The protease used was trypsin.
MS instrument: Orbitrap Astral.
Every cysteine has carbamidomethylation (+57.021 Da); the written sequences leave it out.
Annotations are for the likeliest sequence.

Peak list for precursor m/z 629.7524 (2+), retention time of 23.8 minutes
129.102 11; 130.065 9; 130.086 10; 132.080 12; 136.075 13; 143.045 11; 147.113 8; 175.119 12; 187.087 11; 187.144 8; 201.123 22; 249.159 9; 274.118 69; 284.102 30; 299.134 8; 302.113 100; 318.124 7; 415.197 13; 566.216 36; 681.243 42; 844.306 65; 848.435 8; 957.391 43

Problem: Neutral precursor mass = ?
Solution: The m/z less the proton mass (1.00728), all multiplied by 2, is 1257.490 Da.

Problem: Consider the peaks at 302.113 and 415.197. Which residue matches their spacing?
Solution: Taking the difference yields 113.084, in agreement with leucine or isoleucine (L/I), residue mass 113.084.

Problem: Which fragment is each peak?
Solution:
175.119,y1
566.216,y4
681.243,y5
844.306,y6
957.391,y7
302.113,b2
415.197,b3
318.124,y2-NH3
284.102,b2-H2O
274.118,a2
136.075,imm Y

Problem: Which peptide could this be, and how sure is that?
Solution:
- DWLYDACCR, probability 0.99

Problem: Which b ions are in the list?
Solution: b2 and b3.

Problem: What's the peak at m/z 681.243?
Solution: The signal at m/z 681.243 is annotated y5: the last 5 residues (DACCR), charge 1+.

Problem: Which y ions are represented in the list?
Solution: y1, y4, y5, y6 and y7.